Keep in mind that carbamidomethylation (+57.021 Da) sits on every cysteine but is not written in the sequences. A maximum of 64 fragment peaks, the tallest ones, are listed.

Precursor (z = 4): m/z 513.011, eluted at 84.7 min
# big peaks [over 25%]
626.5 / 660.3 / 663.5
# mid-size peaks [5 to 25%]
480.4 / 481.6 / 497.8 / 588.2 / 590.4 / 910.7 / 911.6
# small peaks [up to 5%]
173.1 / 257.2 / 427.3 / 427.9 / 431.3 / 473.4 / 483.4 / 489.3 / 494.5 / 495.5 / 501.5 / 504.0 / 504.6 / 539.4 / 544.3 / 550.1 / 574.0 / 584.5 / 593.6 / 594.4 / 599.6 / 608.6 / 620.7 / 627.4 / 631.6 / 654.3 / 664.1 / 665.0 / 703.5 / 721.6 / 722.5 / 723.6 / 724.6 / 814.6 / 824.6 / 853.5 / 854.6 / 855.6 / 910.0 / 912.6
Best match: ATDNSIKEIDQMIADKEK, 0.99
Modified residues: none; Theoretical neutral mass: 2048.0096 Da; Bond coverage: 5 of 17; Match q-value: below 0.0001; Protein match: Ribosome-recycling factor (frr, A6QGF9); Organism: Staphylococcus aureus; Observed mass: 2048.015 Da
Annotated peaks: y16(3+) at 626.5; y11(2+) or y17(3+) at 660.3; y5 at 590.4; y15(3+) at 588.2; b11(2+) at 608.6; y6 at 703.5

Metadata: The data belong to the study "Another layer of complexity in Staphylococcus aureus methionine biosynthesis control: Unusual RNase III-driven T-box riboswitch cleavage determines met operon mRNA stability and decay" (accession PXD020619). Organism(s): Staphylococcus aureus subsp. aureus str. Newman. Proteolysis was carried out with trypsin. Fragmentation was carried out by CID. Expect fragment mass errors of up to 0.5 m/z.